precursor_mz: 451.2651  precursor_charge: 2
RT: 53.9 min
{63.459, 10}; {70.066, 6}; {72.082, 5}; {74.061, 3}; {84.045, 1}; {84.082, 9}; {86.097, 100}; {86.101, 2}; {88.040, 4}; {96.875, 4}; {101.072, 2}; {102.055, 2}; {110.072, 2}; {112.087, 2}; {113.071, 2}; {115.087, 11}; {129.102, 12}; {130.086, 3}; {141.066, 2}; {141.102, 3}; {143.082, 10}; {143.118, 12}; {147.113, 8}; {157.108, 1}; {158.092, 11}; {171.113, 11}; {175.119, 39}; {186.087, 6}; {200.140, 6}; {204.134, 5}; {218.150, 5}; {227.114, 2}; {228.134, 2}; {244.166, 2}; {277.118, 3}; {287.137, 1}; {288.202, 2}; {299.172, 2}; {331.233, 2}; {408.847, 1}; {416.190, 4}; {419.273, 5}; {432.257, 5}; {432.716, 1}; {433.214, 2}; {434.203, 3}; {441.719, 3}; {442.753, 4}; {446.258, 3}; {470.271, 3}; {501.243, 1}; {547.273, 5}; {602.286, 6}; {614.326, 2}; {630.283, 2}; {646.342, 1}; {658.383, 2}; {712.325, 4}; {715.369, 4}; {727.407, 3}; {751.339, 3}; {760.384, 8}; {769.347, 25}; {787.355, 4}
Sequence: SRQELLR
Confidence in the match: 0.90
Elemental formula: C37H68N14O12
Theoretical neutral mass: 900.5141 Da
Mass error: +1.7 ppm
Share of listed intensity explained: 42%
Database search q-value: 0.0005
Observed mass: 900.516 Da
Order not fixed by the main ion series: S1-R2, Q3-E4
Ion assignments:
175.119  y1+
288.202  y2+
658.383  y5+
501.243  b4+
614.326  b5+
727.407  b6+
157.108  y1-H2O+
158.092  y1-NH3+
227.114  b2-NH3+
442.753  precursor-NH3++
84.045  E-H2O immonium
86.097  L/I immonium
101.072  Q immonium
102.055  E immonium
112.087  R-NH3 immonium

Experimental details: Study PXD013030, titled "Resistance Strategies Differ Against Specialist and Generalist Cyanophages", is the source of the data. The sample: organism: Synechococcus; treatment: cyanophage infection. The protein sample was treated with trypsin for digestion. Spectra were acquired by HCD fragmentation; the instrument was Q Exactive.